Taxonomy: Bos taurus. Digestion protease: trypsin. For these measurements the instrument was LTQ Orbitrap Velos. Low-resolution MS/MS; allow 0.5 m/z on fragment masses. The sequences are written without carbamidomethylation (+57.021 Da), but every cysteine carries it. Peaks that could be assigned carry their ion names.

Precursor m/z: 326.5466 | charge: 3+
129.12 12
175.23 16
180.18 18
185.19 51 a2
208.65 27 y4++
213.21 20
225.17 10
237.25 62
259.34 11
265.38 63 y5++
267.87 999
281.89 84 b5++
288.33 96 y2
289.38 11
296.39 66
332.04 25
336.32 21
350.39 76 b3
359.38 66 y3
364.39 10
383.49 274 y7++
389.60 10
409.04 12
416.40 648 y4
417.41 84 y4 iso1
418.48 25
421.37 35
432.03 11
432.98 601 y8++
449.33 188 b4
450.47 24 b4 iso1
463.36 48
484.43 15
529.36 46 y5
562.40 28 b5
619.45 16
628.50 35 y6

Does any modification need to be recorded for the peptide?
No, nothing to report.

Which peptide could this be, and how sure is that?
1. LVHVIGALR | 0.99

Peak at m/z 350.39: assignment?
m/z 350.39 corresponds to b3, i.e. the first 3 residues (LVH), charge 1+.

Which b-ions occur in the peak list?
b3, b4 and b5.

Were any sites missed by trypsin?
There are none.